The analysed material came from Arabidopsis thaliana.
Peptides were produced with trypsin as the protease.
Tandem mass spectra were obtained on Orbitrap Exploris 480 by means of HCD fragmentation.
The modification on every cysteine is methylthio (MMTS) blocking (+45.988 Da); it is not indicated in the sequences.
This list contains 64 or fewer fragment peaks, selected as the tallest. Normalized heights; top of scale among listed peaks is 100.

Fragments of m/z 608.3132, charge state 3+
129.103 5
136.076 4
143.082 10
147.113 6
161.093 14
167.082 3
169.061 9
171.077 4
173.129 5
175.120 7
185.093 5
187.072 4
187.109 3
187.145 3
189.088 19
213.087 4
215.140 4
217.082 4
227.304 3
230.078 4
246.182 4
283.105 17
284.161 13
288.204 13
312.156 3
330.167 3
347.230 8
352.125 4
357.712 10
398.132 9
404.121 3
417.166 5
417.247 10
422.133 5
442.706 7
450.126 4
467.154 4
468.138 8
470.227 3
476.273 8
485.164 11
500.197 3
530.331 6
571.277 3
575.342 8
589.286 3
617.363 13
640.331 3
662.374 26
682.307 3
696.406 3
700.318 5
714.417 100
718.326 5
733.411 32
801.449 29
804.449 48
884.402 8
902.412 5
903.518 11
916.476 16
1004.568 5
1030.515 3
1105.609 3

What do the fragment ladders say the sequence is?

Neutral precursor mass: 1821.918 Da, from m/z 608.3132 at charge 3+.

Start at 19.018 (water plus a proton) and follow the y series from the C-terminus:
y1 147.113: +128.095 = K
y2 246.182: +99.069 = V
y3 347.230: +101.048 = T
y4 476.273: +129.043 = E
y5 575.342: +99.069 = V
y6 662.374: +87.032 = S
y7 733.411: +71.037 = A
y8 804.449: +71.038 = A
y9 903.518: +99.069 = V
y10 1004.568: +101.050 = T
y11 1105.609: +101.041 = T
Last y ion to whole peptide (MH+): 717.32 = a gap of unknown composition

In the b series, reading runs from the N-terminus and begins at a proton (1.007):
b2 189.088: +188.081 = a gap that may be G + M, or S + T (this step gives no order)
b? 589.286: +400.198 = a gap of unknown composition
b? 718.326: +129.040 = E

Partial sequence: <188.081><400.198>ETTVAASVETVK.

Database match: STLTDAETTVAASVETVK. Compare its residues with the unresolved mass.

188.081 Da is ST, whose residues add up to 188.080.
400.198 Da is LTDA, whose residues add up to 400.196.
Total: 1821.921 Da calculated, 1821.918 Da from the precursor.

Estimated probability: 0.99
Peak labels:
804.449: y8
733.411: y7
662.374: y6
189.088: b2
161.093: a2
284.161: b3-H2O
903.518: y9
575.342: y5
347.230: y3
476.273: y4
147.113: y1
700.318: b7-H2O
129.103: y1-H2O
902.412: b9-H2O
718.326: b7
417.166: internal TDAE
1004.568: y10
246.182: y2
171.077: b2-H2O
312.156: internal LTD-H2O
1105.609: y11
589.286: b6
330.167: internal LTD
571.277: b6-H2O